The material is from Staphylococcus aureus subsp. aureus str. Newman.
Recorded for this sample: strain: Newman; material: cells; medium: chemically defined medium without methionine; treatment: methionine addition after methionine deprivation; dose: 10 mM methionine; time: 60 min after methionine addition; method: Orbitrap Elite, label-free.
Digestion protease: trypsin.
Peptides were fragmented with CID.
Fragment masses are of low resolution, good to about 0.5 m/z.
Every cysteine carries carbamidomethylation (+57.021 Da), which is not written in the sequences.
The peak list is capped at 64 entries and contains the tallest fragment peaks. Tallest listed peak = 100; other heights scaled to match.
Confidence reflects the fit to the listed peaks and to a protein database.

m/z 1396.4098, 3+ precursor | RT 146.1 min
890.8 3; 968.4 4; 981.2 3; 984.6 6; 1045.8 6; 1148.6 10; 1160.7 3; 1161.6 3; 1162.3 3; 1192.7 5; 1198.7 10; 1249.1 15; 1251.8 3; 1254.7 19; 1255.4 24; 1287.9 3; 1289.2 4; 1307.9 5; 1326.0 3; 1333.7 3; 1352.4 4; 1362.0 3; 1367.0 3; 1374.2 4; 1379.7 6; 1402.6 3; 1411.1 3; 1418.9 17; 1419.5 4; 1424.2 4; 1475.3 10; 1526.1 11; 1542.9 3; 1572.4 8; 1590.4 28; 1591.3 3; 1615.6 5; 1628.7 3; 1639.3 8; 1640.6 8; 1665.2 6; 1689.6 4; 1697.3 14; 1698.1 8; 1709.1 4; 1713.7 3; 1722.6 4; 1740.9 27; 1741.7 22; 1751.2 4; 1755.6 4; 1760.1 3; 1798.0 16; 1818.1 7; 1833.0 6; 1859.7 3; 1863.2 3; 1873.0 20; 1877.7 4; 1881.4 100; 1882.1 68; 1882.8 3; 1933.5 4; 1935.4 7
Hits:
#1 LVNVPALSDVETINNVLTTLNADVTYKKDEN(+0.98)AVVVDATK 35%
#2 LVNVPALSDVETINNVLTTLN(+0.98)ADVTYKKDENAVVVDATK 25%
#3 LVNVPALSDVETINN(+0.98)VLTTLNADVTYKKDENAVVVDATK 10%
#4 LVNVPALSDVETIN(+0.98)NVLTTLNADVTYKKDENAVVVDATK 5%
Explained peaks under the best match: 1161.6 (y11), 1198.7 (y22²⁺), 1255.4 (y23²⁺), 1362.0 (y25²⁺), 1418.9 (y26²⁺), 1475.3 (y27²⁺), 1526.1 (y28²⁺), 1590.4 (y29²⁺), 1697.3 (y31²⁺), 1740.9 (y32²⁺), 1833.0 (y34²⁺), 1881.4 (y35²⁺), 1333.7 (b13-H2O)